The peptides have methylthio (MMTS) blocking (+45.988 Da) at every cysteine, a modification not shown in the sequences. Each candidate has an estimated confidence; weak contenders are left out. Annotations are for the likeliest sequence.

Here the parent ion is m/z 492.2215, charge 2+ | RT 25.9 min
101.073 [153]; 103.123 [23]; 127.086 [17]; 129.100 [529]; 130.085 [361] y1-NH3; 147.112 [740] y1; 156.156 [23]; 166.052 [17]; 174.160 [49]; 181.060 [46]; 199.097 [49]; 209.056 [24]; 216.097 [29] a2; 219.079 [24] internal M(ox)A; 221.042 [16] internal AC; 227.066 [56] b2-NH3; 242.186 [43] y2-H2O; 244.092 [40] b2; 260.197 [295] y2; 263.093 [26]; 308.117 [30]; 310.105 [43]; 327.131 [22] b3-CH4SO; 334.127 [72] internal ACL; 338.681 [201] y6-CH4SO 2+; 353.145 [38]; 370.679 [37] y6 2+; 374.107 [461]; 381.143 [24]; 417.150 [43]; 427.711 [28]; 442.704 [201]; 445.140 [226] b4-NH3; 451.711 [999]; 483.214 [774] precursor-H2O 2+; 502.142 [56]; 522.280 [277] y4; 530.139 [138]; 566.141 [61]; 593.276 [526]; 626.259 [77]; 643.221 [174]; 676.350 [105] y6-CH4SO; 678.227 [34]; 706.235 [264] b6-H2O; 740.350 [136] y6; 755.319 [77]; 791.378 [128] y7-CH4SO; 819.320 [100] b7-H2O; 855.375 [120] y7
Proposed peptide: QDM(ox)ACLLK
Posterior probability: 99%
PTMs: oxidation on M3; Formula: C39H70N10O13S3; Error: -0.2 ppm; Intensity explained: 51%; Bonds covered: 5 of 7; Measured neutral mass: 982.428 Da; Order not fixed by the main ion series: M3-A4, C5-L6

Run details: Sampled organism(s): Saccharomyces cerevisiae. Sample details: material: extracellular vesicles. Digestion of the proteins employed trypsin. Acquisition instrument: Q Exactive.